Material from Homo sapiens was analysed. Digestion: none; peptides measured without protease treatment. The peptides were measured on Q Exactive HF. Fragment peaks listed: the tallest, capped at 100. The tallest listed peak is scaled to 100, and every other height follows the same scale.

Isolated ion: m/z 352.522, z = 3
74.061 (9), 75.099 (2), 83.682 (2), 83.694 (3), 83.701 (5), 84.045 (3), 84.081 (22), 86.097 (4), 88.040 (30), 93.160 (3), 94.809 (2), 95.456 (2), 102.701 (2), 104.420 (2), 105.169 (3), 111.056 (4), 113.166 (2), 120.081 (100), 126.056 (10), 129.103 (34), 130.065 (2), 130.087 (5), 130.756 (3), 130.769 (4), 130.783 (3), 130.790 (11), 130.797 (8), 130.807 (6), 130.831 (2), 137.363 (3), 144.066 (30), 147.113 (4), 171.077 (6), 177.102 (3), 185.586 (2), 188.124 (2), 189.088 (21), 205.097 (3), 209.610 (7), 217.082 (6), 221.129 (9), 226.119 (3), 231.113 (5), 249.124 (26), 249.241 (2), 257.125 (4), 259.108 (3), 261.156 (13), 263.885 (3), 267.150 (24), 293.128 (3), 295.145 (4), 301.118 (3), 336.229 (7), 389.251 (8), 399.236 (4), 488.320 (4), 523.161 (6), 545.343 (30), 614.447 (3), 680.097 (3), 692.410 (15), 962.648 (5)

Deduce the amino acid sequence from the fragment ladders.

The precursor is at m/z 352.522, its charge is 3+, and its neutral mass is 1054.544 Da.

y series, read from the C-terminus, starting from water plus a proton (19.018):
y1 147.113: +128.095 = K
y2 261.156: +114.043 = N
y3 389.251: +128.095 = K
y4 488.320: +99.069 = V
y5 545.343: +57.023 = G
y6 692.410: +147.067 = F
MH+ exceeds the last y ion by 363.14, corresponding to a gap (residues unknown)

The steps fix {363.14}FGVKNK, where a mass stands for residues that they leave open.

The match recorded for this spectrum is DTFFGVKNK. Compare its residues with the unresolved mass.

The gap of 363.14 is DTF, calculated 363.143.
Calculated mass 1054.545 Da; observed 1054.544 Da.

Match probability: 0.99
Peak labels: y1 147.113, y1++ 74.061, y2 261.156, y3 389.251, y4 488.320, y5 545.343, y6 692.410, b2 217.082, y1-H2O 129.103, y1-NH3 130.087, a1 88.040, a2 189.088, int FG-CO 177.102, int FG 205.097, int TF-CO 221.129, int TF-H2O 231.113, int TF 249.124, int FF-CO 267.150, int FF 295.145, int GVKN 399.236, imm(K-NH3) 84.081, imm(F) 120.081